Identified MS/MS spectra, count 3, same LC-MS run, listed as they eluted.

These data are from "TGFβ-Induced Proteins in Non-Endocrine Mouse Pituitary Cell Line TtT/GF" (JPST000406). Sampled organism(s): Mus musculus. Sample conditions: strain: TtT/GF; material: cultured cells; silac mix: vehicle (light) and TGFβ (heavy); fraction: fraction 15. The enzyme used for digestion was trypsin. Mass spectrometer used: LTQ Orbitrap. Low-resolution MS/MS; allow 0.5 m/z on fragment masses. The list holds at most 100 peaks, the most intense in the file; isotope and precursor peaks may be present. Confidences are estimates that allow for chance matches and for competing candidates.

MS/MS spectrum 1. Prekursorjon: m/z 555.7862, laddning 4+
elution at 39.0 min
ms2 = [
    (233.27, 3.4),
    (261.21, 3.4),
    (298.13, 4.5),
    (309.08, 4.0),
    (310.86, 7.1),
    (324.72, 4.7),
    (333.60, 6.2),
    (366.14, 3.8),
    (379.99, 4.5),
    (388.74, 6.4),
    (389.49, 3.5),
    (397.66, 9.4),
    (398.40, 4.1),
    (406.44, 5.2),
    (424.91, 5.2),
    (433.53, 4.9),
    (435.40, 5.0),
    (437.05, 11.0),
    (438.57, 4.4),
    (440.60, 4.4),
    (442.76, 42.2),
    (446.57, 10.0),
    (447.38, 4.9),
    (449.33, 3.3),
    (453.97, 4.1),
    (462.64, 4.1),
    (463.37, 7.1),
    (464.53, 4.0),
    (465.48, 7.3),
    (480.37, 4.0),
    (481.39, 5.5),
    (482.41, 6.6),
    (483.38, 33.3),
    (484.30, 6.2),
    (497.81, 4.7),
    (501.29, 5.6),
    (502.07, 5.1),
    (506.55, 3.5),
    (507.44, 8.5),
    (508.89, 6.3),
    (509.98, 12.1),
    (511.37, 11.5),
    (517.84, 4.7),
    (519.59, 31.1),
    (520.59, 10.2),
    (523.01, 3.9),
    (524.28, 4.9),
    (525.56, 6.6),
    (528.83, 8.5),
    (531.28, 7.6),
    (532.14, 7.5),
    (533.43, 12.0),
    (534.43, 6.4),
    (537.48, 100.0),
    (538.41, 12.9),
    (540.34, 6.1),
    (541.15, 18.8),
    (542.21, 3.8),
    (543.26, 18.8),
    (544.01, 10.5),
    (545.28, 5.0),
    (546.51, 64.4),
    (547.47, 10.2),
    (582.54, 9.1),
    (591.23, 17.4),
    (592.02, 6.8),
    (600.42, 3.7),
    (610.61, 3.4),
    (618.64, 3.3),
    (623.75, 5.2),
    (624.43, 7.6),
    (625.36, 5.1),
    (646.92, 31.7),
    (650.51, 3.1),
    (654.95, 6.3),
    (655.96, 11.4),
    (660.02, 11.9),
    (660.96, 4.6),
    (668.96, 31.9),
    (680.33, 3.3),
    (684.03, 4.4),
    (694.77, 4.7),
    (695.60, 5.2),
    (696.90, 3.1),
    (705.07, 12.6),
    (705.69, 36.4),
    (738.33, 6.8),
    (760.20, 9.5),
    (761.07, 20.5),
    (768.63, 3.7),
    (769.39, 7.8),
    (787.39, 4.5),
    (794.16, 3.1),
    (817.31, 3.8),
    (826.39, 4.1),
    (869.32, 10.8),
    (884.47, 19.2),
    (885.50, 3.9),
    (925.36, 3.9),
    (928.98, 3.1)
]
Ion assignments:
* 442.76 = y(7)++
* 591.23 = y(9)++ or b(10)-H2O++
* 624.43 = y(5)+
* 646.92 = y(10)-H2O++ or b(16)+++
* 655.96 = y(10)++
* 660.02 = b(11)-H2O++
* 668.96 = b(11)++
* 705.69 = y(11)++
* 787.39 = y(6)+
* 884.47 = y(7)+
* 885.50 = y(7)+ 13C
Sequence: HK(+6.02)PVTNQVEC(+57.02)HPYLTQEK(+6.02) [0.99]
Error: -1.8 ppm
Intensity explained: 22%
Bond coverage: 5 of 17
Neutral mass: 2219.116 Da

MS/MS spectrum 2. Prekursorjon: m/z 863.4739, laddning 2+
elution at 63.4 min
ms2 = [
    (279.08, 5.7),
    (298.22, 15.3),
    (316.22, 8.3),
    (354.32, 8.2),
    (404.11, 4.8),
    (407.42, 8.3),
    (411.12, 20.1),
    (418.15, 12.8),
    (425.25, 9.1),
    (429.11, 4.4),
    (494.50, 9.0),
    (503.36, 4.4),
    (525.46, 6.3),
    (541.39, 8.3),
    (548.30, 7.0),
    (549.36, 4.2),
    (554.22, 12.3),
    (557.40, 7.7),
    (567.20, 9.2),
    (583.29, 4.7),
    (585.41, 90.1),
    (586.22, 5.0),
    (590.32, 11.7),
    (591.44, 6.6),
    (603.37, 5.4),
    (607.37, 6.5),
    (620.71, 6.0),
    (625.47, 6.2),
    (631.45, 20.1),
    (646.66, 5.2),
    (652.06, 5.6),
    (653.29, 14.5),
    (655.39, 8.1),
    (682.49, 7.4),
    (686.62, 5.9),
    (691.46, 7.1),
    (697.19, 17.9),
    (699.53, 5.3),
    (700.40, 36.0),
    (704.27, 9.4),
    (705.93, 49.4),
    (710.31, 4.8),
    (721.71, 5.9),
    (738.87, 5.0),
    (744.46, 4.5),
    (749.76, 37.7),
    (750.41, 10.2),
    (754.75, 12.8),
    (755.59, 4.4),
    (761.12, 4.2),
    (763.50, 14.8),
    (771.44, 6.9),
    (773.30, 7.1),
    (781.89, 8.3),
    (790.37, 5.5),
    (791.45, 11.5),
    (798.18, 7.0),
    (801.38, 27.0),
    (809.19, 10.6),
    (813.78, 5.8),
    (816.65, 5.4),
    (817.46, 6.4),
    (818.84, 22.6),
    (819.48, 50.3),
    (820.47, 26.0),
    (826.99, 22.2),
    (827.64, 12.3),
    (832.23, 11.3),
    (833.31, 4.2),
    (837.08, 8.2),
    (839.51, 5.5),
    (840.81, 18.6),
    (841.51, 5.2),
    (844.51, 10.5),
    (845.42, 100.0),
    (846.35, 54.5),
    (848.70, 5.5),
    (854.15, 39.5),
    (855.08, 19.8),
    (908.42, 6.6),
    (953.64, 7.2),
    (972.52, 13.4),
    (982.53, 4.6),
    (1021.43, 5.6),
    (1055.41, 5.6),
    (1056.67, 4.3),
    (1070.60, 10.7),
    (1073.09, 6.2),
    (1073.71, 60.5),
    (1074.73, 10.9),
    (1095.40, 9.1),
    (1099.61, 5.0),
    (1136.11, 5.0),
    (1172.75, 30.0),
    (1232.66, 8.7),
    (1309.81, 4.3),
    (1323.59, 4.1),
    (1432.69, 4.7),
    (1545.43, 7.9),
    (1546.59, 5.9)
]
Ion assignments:
* 298.22 = b(3)-H2O+
* 316.22 = b(3)+
* 407.42 = y(3)+
* 494.50 = y(4)+
* 554.22 = b(5)+
* 625.47 = a(6)+
* 631.45 = y(5)+
* 653.29 = b(6)+
* 655.39 = y(11)++
* 697.19 = y(12)-H2O++
* 705.93 = y(12)++
* 744.46 = y(6)+
* 763.50 = y(13)++
* 841.51 = y(7)-NH3+
* 854.15 = p-H2O++
* 972.52 = y(8)+
* 982.53 = b(9)+
* 1056.67 = y(9)-NH3+
* 1073.71 = y(9)+
* 1074.73 = y(9)+ 13C
* 1095.40 = b(10)+
* 1172.75 = y(10)+
* 1232.66 = b(11)+
* 1309.81 = y(11)+
* 1432.69 = b(13)+
Sequence: SLDTHVTNNLHSIIR(+6.02) [0.99]
Error: +3.9 ppm
Intensity explained: 29%
Bond coverage: 11 of 14
Neutral mass: 1724.933 Da

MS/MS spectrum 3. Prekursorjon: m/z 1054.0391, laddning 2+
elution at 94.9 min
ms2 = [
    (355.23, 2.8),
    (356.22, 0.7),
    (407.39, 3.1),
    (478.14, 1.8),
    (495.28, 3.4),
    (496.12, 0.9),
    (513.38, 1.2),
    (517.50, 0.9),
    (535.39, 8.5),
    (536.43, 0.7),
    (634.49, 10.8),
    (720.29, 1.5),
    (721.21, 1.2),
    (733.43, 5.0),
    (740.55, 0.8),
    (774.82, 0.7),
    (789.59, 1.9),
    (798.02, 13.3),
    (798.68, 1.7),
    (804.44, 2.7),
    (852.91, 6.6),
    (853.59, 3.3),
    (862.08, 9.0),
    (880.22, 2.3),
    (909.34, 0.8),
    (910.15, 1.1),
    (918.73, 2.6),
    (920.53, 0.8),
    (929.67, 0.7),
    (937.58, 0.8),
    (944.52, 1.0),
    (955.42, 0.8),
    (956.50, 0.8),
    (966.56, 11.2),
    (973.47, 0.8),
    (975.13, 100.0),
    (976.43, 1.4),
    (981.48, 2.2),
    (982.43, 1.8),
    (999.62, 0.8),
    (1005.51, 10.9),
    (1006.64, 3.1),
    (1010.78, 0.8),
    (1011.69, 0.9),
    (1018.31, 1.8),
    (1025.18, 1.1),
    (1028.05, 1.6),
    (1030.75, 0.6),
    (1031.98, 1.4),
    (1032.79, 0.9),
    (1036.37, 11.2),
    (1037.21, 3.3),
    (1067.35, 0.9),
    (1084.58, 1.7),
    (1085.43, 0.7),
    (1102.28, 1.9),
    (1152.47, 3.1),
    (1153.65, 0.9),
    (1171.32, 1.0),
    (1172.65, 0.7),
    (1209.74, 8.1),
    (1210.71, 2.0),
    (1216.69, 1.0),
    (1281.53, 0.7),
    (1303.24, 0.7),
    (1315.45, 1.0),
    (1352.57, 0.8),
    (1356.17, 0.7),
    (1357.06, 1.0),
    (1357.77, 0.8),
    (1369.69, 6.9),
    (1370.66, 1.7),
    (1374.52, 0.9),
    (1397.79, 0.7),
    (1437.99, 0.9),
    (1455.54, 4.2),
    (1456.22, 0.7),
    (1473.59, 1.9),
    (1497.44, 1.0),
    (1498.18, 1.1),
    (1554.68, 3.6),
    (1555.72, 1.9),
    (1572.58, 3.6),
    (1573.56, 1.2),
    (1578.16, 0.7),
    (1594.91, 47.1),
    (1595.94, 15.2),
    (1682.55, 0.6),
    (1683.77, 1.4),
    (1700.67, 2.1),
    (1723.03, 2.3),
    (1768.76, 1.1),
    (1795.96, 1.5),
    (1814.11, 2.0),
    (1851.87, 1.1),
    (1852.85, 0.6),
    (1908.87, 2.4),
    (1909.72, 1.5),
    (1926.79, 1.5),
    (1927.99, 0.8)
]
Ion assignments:
* 407.39 = y(3)+
* 495.28 = b(5)-H2O+
* 535.39 = y(4)+
* 536.43 = y(4)+ 13C
* 634.49 = y(5)+
* 733.43 = y(6)+
* 798.02 = y(14)++
* 804.44 = y(7)+
* 852.91 = y(15)-H2O++
* 862.08 = y(15)++
* 880.22 = b(8)-H2O+
* 918.73 = y(8)+
* 975.13 = y(17)++
* 1005.51 = y(9)+
* 1006.64 = y(9)+ 13C
* 1152.47 = y(10)+
* 1153.65 = y(10)+ 13C
* 1209.74 = y(11)+
* 1210.71 = y(11)+ 13C
* 1369.69 = y(12)+
* 1370.66 = y(12)+ 13C
* 1455.54 = b(14)-H2O+
* 1554.68 = b(15)-H2O+
* 1572.58 = b(15)+
* 1573.56 = b(15)+ 13C
* 1594.91 = y(14)+
* 1595.94 = y(14)+ 13C
* 1700.67 = b(16)+
* 1723.03 = y(15)+
* 1908.87 = b(18)-H2O+
* 1909.72 = b(18)-H2O+ 13C
Sequence: GTPEQPQC(+57.02)GFSNAVVQILR(+6.02) [0.99]
Error: +0.6 ppm
Intensity explained: 74%
Bond coverage: 13 of 18
Neutral mass: 2106.064 Da